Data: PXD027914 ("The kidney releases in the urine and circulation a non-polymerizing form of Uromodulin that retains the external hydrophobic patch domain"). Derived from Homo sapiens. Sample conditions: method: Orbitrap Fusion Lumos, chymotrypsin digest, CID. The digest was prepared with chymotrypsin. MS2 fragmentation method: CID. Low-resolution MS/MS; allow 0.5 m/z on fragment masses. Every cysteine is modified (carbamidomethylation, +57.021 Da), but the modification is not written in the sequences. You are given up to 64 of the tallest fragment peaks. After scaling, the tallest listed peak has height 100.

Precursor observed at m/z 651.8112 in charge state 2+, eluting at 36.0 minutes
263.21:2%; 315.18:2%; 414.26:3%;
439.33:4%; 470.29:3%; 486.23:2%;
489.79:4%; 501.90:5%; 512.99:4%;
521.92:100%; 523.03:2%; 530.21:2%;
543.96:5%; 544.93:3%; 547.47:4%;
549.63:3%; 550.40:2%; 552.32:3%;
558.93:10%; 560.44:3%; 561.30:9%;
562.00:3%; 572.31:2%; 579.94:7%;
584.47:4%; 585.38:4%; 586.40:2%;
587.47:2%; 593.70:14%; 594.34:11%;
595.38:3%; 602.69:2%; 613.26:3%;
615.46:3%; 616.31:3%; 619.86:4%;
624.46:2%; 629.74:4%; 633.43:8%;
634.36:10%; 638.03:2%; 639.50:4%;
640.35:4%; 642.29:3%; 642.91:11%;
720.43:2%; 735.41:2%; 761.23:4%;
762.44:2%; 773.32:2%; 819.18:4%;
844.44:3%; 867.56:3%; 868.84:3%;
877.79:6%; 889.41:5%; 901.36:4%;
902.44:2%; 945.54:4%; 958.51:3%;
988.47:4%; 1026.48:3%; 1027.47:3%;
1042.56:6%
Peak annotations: 642.91 prec-H2O++, 558.93 y10++, 561.30 b11++, 889.41 y8, 761.23 y7, 988.47 y9, 901.36 b9, 958.51 b10, 414.26 b4, 844.44 b8, 613.26 b6, 773.32 b7, 530.21 y5, 902.44 b9 iso1, 315.18 b3
Top candidate: SVQVKACAGGYY - near certain
PTMs: only the fixed ones
Molecular formula: C57H87N15O18S
Calculated monoisotopic mass: 1301.6074 Da
Explained intensity: 18%
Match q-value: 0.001
Peptide ends: one end was not made by the enzyme
Order not shown by the fragments: S1-V2